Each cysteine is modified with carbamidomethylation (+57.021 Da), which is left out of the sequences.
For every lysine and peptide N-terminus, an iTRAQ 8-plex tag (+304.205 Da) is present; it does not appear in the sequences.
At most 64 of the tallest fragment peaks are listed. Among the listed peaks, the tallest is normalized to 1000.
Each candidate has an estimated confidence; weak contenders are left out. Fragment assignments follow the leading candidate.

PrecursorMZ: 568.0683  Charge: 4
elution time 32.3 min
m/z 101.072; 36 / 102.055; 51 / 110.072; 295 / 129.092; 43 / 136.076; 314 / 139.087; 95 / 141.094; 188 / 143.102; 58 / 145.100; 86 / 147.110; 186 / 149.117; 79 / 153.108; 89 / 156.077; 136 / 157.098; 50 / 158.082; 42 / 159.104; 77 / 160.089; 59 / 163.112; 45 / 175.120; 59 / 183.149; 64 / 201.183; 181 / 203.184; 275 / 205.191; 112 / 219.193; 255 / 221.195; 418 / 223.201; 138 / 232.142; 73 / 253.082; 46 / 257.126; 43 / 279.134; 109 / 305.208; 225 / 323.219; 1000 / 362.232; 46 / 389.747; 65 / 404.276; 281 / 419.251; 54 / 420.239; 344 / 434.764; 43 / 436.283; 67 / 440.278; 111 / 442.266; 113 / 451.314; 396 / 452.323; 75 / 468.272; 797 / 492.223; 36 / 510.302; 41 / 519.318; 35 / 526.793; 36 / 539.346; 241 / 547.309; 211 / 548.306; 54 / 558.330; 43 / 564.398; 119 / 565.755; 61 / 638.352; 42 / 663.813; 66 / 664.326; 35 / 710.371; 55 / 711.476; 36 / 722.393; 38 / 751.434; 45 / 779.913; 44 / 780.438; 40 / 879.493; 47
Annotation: Imm-Y = 136.076; intact tag = 305.208; b1 = 362.232; b2 = 419.251; y1 = 451.314; a3 = 519.318; b3 = 547.309; y2 = 564.398; b4 = 710.371; y3 = 711.476; b8(2+) = 722.393; y8(2+) = 780.438
Sequence: GGQYADKDN(deam)FLK
Certainty: likely, 80%
Neutral mass: 2268.244 Da

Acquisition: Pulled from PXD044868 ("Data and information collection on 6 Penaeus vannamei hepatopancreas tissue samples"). The analysed material came from Penaeus vannamei. Recorded for this sample: material: hepatopancreas; treatment: white spot syndrome virus infection; time: 12 h post infection. The proteins had been digested by trypsin. Spectra from Q Exactive HF.